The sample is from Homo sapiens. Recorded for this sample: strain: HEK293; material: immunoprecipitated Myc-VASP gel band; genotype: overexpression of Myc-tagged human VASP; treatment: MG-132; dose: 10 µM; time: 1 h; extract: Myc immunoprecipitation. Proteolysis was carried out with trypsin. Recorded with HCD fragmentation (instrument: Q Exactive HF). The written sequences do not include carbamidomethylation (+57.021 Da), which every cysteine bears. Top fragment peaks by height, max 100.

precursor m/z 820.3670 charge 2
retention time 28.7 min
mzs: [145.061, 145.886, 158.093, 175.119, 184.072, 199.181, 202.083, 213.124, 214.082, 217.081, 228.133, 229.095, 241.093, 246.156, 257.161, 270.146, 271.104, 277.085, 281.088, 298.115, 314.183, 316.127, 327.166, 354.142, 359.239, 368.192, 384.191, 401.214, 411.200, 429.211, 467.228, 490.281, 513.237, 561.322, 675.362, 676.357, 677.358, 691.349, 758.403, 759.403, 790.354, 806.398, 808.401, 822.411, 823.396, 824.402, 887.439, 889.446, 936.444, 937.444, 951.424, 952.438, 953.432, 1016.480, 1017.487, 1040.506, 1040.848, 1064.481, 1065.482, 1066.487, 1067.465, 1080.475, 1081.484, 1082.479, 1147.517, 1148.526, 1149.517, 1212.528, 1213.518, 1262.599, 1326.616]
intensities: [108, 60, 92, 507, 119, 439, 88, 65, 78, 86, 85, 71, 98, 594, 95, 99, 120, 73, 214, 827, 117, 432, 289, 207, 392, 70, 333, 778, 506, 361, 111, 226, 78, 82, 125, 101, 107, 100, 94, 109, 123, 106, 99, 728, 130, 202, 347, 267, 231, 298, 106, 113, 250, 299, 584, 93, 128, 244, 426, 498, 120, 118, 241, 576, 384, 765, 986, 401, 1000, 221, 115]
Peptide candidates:
* SGGGGLMEEM[Oxidation]NAMLAR, 55%
* SGGGGLM[Oxidation]EEMNAMLAR, 45%
These differ only in where the modification sits.
From protein: Vasodilator-stimulated phosphoprotein (VASP, P50552)
Protein positions: 258-273
Matched peaks for the leading candidate:
m/z 145.061: b2
m/z 158.093: y1-NH3
m/z 175.119: y1
m/z 184.072: b3-H2O
m/z 202.083: b3
m/z 228.133: int GGL
m/z 229.095: int GGGG
m/z 241.093: b4-H2O
m/z 246.156: y2
m/z 298.115: b5-H2O
m/z 316.127: b5
m/z 359.239: y3
m/z 401.214: a6
m/z 411.200: b6-H2O
m/z 429.211: b6
m/z 490.281: y4
m/z 561.322: y5
m/z 675.362: y6
m/z 758.403: y7-CH4SO
m/z 822.411: y7
m/z 887.439: y8-CH4SO
m/z 1016.480: y9-CH4SO
m/z 1080.475: y9
m/z 1147.517: y10-CH4SO